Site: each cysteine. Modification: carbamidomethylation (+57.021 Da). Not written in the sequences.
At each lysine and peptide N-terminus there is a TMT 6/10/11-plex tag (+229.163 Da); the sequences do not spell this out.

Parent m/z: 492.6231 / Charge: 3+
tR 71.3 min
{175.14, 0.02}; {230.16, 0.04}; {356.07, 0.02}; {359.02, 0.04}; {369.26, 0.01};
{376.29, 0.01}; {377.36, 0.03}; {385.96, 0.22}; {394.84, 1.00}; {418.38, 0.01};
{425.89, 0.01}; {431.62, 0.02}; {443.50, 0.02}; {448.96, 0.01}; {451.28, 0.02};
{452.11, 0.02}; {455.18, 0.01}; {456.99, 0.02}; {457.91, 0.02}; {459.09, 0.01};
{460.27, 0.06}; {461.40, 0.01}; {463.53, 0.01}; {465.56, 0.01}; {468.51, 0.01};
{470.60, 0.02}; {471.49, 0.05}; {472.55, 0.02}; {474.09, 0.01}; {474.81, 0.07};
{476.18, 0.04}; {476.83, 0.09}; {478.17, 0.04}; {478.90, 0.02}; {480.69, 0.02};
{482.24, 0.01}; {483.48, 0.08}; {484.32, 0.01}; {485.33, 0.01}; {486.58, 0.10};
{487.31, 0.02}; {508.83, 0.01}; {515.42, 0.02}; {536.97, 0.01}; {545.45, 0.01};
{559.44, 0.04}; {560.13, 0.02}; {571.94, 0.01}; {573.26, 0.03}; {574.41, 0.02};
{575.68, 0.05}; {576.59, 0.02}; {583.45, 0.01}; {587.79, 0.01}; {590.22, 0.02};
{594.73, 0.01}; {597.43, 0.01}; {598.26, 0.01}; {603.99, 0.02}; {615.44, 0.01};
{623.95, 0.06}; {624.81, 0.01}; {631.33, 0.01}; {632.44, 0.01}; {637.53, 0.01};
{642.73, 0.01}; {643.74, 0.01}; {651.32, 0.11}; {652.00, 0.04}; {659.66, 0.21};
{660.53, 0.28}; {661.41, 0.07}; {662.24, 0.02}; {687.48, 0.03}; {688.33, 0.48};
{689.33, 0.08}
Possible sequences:
#1 ETLDQQKR (confidence 99%)
Modifications: only the fixed ones | Formula: C57[13C]8H112N16[15N]2O20 | Theoretical neutral mass: 1474.8509 Da | Precursor error: -2.3 ppm | Bonds covered: 6 of 7 | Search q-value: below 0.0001 | Protein match: Coatomer subunit alpha (Copa, G3V6T1) | Observed mass: 1474.847 Da | Residues whose order the peaks leave open: Q6-K7
Marked peaks: 394.84 y4^2; 688.33 b4; 660.53 y3; 651.32 b7^2; 486.58 precursor-H2O^3; 689.33 b4 13C; 661.41 y3 13C; 460.27 b2; 559.44 y7^2; 573.26 b3; 515.42 y2-NH3; 461.40 b2 13C

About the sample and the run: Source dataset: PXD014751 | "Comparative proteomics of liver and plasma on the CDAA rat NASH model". Sample organism: Rattus norvegicus. The sample: strain: Han Wistar (RjHan:WI); time: 12 weeks on diet; diet: CDAA and CSAA animals mixed in one TMT plex. The sample was digested using trypsin. Note that the data were acquired on Orbitrap Fusion Lumos with CID fragmentation. The fragment scans are low resolution (about ±0.5 m/z).